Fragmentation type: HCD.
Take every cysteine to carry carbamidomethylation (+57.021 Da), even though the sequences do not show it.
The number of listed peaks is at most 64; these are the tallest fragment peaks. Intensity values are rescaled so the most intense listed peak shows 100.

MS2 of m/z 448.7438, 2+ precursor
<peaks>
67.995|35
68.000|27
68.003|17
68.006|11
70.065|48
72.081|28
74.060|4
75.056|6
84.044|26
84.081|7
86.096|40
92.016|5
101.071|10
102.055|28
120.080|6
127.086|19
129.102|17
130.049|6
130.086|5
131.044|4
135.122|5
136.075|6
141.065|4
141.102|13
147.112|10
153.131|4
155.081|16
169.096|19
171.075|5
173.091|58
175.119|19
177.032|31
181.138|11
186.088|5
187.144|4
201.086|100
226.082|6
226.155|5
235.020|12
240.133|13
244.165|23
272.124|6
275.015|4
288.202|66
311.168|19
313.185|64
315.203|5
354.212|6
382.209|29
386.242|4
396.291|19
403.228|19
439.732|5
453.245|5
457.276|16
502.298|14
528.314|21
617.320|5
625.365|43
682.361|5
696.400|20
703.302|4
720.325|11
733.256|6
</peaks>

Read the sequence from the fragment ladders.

Converting the precursor at m/z 448.7438 (2+) to neutral mass gives 895.473 Da.

The y-ion series, read from the C-terminus, with a start of 19.018 (water plus a proton):
y1 147.112: +128.094 = K
y2 244.165: +97.053 = P
y3 315.203: +71.038 = A
y4 386.242: +71.039 = A
y5 457.276: +71.034 = A
y6 528.314: +71.038 = A
y7 625.365: +97.051 = P
y8 696.400: +71.035 = A
Difference between MH+ and the last y ion: 200.08 = a mass that would fit A + E

The b ions, taken from the N-terminus, build up from a proton (1.007):
b2 201.086: +200.079 = a mass that would fit A + E
b3 272.124: +71.038 = A

Reading, N- to C-terminus: <gap 200.079>APAAAAPK (unresolved stretches are given as masses).

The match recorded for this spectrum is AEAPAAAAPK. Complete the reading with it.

- AE: calculated 200.080, observed 200.079
Whole peptide: calculated 895.476 Da, measured 895.473.

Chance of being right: 0.99
Matched peaks:
| m/z | ion |
|---|---|
| 70.065 | P immonium |
| 84.044 | E-H2O immonium |
| 84.081 | K-NH3 immonium |
| 102.055 | E immonium |
| 129.102 | y1-H2O |
| 130.086 | y1-NH3 |
| 147.112 | y1 |
| 173.091 | a2 |
| 201.086 | b2 |
| 226.155 | y2-H2O |
| 240.133 | int(APA) |
| 244.165 | y2 |
| 272.124 | b3 |
| 313.185 | y7++ |
| 315.203 | y3 |
| 382.209 | int(PAAAA) |
| 386.242 | y4 |
| 439.732 | p-H2O++ |
| 457.276 | y5 |
| 528.314 | y6 |
| 625.365 | y7 |
| 696.400 | y8 |